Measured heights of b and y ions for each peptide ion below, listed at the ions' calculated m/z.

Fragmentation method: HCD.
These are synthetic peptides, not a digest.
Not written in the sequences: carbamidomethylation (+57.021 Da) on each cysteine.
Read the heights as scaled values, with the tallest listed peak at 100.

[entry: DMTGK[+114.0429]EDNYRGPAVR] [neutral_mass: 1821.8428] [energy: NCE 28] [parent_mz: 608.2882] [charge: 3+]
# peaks
175.12	3 (y1)
247.07	14 (b2)
348.12	5 (b3)
409.74	1 (y7²⁺)
466.76	10 (y8²⁺)
499.30	2 (y5)
524.27	9 (y9²⁺)
588.79	25 (y10²⁺)
647.28	1 (b5)
709.86	15 (y11²⁺)
738.37	79 (y12²⁺)
776.32	1 (b6)
788.89	100 (y13²⁺)
END

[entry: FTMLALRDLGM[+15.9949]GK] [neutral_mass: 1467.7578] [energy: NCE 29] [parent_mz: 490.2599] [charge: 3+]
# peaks
147.11	4 (y1)
204.13	7 (y2)
249.12	17 (b2)
351.17	2 (y3)
408.19	4 (y4)
453.25	3 (y8²⁺)
488.77	21 (y9²⁺)
521.28	5 (y5)
545.31	36 (y10²⁺)
610.83	100 (y11²⁺)
636.30	2 (y6)
661.35	55 (y12²⁺)
905.49	1 (y8)
976.52	5 (y9)
1089.61	2 (y10)
END

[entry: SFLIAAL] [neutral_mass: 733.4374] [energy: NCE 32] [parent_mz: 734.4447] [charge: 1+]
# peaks
132.10	2 (y1)
203.14	10 (y2)
235.11	76 (b2)
274.18	4 (y3)
348.19	100 (b3)
387.26	2 (y4)
461.28	15 (b4)
532.31	8 (b5)
603.35	3 (b6)
END

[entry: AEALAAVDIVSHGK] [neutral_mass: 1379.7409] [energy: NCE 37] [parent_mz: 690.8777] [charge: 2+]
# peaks
147.11	1 (y1)
201.09	100 (b2)
204.13	11 (y2)
272.12	92 (b3)
341.19	37 (y3)
385.21	10 (b4)
427.74	2 (y8²⁺)
428.23	44 (y4)
456.25	6 (b5)
463.26	1 (y9²⁺)
498.78	2 (y10²⁺)
527.29	21 (y5)
640.38	16 (y6)
755.40	24 (y7)
854.46	19 (b9)
925.51	29 (y9)
996.55	33 (y10)
1109.63	6 (y11)
1180.67	4 (y12)
END

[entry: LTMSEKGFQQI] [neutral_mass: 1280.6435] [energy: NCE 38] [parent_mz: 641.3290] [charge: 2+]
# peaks
132.10	31 (y1)
215.14	100 (b2)
260.16	18 (y2)
346.18	2 (b3)
388.22	5 (y3)
433.21	5 (b4)
562.25	5 (b5)
690.35	5 (b6)
720.40	26 (y6)
747.37	16 (b7)
849.45	8 (y7)
894.44	9 (b8)
936.48	27 (y8)
1022.50	5 (b9)
1067.52	10 (y9)
1168.57	4 (y10)
END

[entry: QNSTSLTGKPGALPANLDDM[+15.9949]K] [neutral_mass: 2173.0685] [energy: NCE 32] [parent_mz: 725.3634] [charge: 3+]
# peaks
147.11	10 (y1)
243.11	26 (b2)
294.15	44 (y2)
330.14	10 (b3)
409.18	18 (y3)
431.19	2 (b4)
460.21	46 (y8²⁺)
516.76	3 (y9²⁺)
518.22	1 (b5)
524.20	12 (y4)
629.31	20 (y12²⁺)
637.29	9 (y5)
693.36	4 (y13²⁺)
721.87	9 (y14²⁺)
732.35	1 (b7)
751.33	19 (y6)
772.39	21 (y15²⁺)
822.37	13 (y7)
828.93	10 (y16²⁺)
872.45	15 (y17²⁺)
917.47	2 (b9)
919.42	100 (y8)
922.97	6 (y18²⁺)
966.49	9 (y19²⁺)
1014.52	2 (b10)
1023.51	2 (y20²⁺)
1032.50	8 (y9)
1103.54	3 (y10)
1142.58	1 (b12)
1160.56	4 (y11)
1257.61	51 (y12)
1442.73	2 (y14)
END

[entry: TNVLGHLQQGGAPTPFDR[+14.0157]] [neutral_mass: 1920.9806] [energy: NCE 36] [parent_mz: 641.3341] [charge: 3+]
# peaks
189.13	47 (y1)
216.10	89 (b2)
274.64	20 (y4²⁺)
304.16	3 (y2)
315.17	22 (b3)
325.17	1 (y5²⁺)
373.70	9 (y6²⁺)
432.24	1 (b8²⁺)
451.23	11 (y3)
530.26	2 (y10²⁺)
548.28	99 (y4)
553.29	2 (b11²⁺)
622.33	12 (b6)
649.33	17 (y5)
719.37	5 (y13²⁺)
735.41	12 (b7)
746.38	100 (y6)
747.88	3 (y14²⁺)
804.42	3 (y15²⁺)
817.42	7 (y7)
853.95	2 (y16²⁺)
863.47	11 (b8)
874.44	12 (y8)
931.46	24 (y9)
991.53	3 (b9)
1059.52	9 (y10)
1105.57	8 (b11)
1176.61	5 (b12)
1187.58	9 (y11)
1300.66	5 (y12)
END

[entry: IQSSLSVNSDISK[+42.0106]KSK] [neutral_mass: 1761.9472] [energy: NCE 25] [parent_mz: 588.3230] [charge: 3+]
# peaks
242.15	24 (b2)
329.18	2 (b3)
524.79	2 (y9²⁺)
574.32	3 (y10²⁺)
617.84	9 (y11²⁺)
619.38	3 (y5)
674.38	6 (y12²⁺)
717.89	9 (y13²⁺)
732.46	1 (y6)
761.41	100 (y14²⁺)
825.44	13 (y15²⁺)
1048.56	4 (y9)
END

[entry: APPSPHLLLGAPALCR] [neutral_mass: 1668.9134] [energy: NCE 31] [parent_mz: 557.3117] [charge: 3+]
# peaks
169.10	53 (b2)
175.12	8 (y1)
294.15	2 (b6²⁺)
308.67	62 (y5²⁺)
335.15	3 (y2)
350.69	4 (b7²⁺)
407.23	2 (b8²⁺)
448.23	13 (y3)
492.29	10 (b10²⁺)
519.27	21 (y4)
610.85	6 (y11²⁺)
616.32	100 (y5)
659.38	37 (y12²⁺)
687.36	12 (y6)
702.89	3 (y13²⁺)
744.38	85 (y7)
751.42	73 (y14²⁺)
799.95	9 (y15²⁺)
857.47	48 (y8)
970.55	30 (y9)
983.57	12 (b10)
1054.60	13 (b11)
1083.63	13 (y10)
1220.69	2 (y11)
END